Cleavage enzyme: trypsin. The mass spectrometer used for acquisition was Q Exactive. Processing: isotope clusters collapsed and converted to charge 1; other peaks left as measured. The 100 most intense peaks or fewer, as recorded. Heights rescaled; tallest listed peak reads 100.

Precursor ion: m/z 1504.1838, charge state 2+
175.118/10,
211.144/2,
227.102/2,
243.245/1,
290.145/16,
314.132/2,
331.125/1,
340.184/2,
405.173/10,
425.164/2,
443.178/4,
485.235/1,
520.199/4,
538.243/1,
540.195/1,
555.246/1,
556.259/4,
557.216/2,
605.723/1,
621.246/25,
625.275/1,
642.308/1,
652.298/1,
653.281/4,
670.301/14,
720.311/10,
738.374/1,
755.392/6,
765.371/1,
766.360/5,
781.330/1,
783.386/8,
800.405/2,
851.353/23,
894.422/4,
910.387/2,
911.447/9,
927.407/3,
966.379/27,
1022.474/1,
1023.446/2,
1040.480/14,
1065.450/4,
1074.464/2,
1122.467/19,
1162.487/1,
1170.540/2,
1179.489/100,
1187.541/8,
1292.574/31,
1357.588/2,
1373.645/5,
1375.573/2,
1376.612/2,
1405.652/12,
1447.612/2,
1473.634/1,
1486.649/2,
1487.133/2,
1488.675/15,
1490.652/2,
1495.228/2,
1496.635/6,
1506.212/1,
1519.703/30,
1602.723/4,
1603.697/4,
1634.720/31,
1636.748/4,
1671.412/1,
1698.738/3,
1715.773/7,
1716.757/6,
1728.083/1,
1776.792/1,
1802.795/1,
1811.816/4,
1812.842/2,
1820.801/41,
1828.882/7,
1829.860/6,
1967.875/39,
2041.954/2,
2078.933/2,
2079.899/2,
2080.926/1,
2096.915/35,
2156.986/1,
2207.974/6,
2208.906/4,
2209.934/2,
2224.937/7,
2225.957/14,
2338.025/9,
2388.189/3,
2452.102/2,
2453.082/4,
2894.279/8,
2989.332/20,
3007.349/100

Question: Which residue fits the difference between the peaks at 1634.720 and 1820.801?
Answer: Observed difference: 186.081. Matching residue: tryptophan (W). Residue mass: 186.079.

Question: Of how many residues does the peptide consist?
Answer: Residue count: 26.

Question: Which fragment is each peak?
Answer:
prec: 3007.349
y11: 1179.489
y16: 1820.801
y17: 1967.875
y18: 2096.915
y12: 1292.574
y15: 1634.720
y14: 1519.703
y8: 966.379
y5: 621.246
y7: 851.353
y10: 1122.467
y2: 290.145
b12: 1488.675
b9: 1040.480
b6: 670.301
y19 isotope: 2225.957
y13: 1405.652
y6: 720.311
y3: 405.173
y1: 175.118
b8: 911.447
y20: 2338.025
b7: 783.386
b10: 1187.541
y25: 2894.279
y19: 2224.937
b14: 1715.773
b15: 1828.882
a7: 755.392
y19-NH3: 2207.974
b11: 1373.645
b7-NH3: 766.360
b8-NH3: 894.422
y4: 520.199
int(PESE): 443.178
b15-NH3: 1811.816
y9: 1065.450
b13: 1602.723
b6-NH3: 653.281
b5: 556.259
b14-NH3: 1698.738
int(PE): 227.102
b3: 340.184
b9-NH3: 1023.446
y18-H2O: 2078.933
y21: 2452.102
int(PESEN): 557.216
y18-NH3: 2079.899
b18: 2041.954
int(PES): 314.132
b10-NH3: 1170.540
b2: 211.144
a6: 642.308
b19: 2156.986
b9-H2O: 1022.474
y16-H2O: 1802.795
b6-H2O: 652.298
b7-H2O: 765.371
b5-H2O: 538.243
int(ENLQ): 485.235
int(SEN): 331.125

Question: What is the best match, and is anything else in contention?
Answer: LPESENLQEFWDNLIGGVDMVTDDDR
Reliability: very strong, 99%

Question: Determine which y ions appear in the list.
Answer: y1, y2, y3, y4, y5, y6, y7, y8, y9, y10, y11, y12, y13, y14, y15, y16, y17, y18, y19, y20, y21 and y25.

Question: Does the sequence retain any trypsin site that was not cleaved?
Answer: Zero.

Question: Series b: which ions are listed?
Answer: b2, b3, b5, b6, b7, b8, b9, b10, b11, b12, b13, b14, b15, b18 and b19.

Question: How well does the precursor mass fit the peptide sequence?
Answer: The error is -0.7 ppm relative to the theoretical m/z of 1504.1849.